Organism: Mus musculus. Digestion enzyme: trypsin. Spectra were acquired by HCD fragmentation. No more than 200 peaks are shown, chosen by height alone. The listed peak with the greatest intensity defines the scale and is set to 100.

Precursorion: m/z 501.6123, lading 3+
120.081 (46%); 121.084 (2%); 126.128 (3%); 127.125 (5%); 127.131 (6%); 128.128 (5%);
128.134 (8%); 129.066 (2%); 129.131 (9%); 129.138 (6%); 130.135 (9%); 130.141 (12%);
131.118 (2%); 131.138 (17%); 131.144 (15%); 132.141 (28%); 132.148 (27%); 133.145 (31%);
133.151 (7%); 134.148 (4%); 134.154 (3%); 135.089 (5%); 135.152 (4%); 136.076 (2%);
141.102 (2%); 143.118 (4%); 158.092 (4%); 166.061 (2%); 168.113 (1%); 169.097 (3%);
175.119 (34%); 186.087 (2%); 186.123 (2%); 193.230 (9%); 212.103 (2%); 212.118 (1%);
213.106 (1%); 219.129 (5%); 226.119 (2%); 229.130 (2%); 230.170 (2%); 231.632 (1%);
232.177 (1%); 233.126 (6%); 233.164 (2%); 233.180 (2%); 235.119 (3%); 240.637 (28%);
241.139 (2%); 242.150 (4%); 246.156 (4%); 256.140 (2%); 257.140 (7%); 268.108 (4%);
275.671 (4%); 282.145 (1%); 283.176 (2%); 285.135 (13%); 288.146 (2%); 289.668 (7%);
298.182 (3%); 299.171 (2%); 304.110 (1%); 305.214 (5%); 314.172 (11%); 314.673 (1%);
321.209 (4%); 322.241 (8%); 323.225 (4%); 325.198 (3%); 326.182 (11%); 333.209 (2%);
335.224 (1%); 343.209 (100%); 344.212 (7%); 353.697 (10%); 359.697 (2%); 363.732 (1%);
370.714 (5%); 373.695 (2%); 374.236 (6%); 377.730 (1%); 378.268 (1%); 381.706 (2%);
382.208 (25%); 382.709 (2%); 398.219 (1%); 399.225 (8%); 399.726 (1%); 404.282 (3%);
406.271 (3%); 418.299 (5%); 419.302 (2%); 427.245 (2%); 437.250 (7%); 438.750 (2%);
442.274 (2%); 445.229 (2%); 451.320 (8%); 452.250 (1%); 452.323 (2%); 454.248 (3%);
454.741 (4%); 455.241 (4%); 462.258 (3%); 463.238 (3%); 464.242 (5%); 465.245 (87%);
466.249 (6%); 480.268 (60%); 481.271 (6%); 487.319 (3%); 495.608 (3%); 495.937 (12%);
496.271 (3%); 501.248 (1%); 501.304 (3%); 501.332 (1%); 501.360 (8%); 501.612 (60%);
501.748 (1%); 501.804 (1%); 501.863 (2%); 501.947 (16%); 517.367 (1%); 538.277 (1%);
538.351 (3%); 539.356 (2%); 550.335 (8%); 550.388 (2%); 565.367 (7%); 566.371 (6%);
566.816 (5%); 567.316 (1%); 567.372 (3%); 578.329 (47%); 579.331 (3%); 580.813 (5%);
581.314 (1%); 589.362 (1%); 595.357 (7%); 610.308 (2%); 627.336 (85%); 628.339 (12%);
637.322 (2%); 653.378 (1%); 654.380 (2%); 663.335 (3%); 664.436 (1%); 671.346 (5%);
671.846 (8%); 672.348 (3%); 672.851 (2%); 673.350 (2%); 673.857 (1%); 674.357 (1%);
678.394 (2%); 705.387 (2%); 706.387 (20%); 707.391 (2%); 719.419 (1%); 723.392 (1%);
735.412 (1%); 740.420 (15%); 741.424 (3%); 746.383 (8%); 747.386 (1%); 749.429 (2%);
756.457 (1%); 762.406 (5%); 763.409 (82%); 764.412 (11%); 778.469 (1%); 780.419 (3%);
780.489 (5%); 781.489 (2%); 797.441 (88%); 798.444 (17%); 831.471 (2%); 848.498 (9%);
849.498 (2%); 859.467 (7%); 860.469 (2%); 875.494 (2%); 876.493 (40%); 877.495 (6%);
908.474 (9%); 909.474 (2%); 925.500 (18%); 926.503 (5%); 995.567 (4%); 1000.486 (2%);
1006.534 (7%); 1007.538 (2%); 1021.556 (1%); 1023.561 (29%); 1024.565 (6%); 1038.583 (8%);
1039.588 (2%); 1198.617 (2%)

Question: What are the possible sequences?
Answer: [+304.2071]-C[+57.0215]LQGLFHPAR
Match probability: 99%
Not ruled out: none

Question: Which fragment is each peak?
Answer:
120.081 → F immonium
121.084 → F immonium isotope
126.128 → tag reporter
127.125 → tag reporter
127.131 → tag reporter
128.128 → tag reporter
128.134 → tag reporter
129.131 → tag reporter
129.138 → tag reporter
130.135 → tag reporter
130.141 → tag reporter
131.138 → tag reporter
131.144 → tag reporter
132.141 → tag reporter
132.148 → tag reporter
133.145 → tag reporter
133.151 → tag reporter
134.148 → tag reporter
134.154 → tag reporter
135.152 → tag reporter
141.102 → PA-CO internal
158.092 → y1-NH3
169.097 → PA internal
175.119 → y1
186.087 → QG internal
229.130 → y2-NH3
235.119 → HP internal
240.637 → y4²⁺
241.139 → y4²⁺ isotope
242.150 → LQ internal
246.156 → y2
257.140 → FH-CO internal
285.135 → FH internal
299.171 → LQG internal
305.214 → intact tag
314.172 → y5²⁺
314.673 → y5²⁺ isotope
325.198 → y3-H2O
326.182 → y3-NH3
343.209 → y3
344.212 → y3 isotope
370.714 → y6²⁺
398.219 → LFH internal
399.225 → y7²⁺
399.726 → y7²⁺ isotope
437.250 → a1
454.741 → y8-NH3²⁺
455.241 → GLFH internal
462.258 → y4-H2O
463.238 → y4-NH3
465.245 → b1
466.249 → b1 isotope
480.268 → y4
481.271 → y4 isotope
495.608 → precursor-H2O³⁺
495.937 → precursor-NH3³⁺
496.271 → precursor-NH3³⁺ isotope
501.612 → precursor³⁺
550.335 → a2
578.329 → b2
579.331 → b2 isotope
580.813 → b7²⁺
581.314 → b7²⁺ isotope
610.308 → y5-NH3
627.336 → y5
628.339 → y5 isotope
678.394 → a3
706.387 → b3
707.391 → b3 isotope
723.392 → y6-NH3
735.412 → a4
740.420 → y6
741.424 → y6 isotope
746.383 → b4-NH3
747.386 → b4-NH3 isotope
763.409 → b4
764.412 → b4 isotope
780.419 → y7-NH3
797.441 → y7
798.444 → y7 isotope
848.498 → a5
849.498 → a5 isotope
859.467 → b5-NH3
860.469 → b5-NH3 isotope
876.493 → b5
877.495 → b5 isotope
908.474 → y8-NH3
909.474 → y8-NH3 isotope
925.500 → y8
926.503 → y8 isotope
995.567 → a6
1006.534 → b6-NH3
1007.538 → b6-NH3 isotope
1021.556 → y9-NH3
1023.561 → b6
1024.565 → b6 isotope
1038.583 → y9
1039.588 → y9 isotope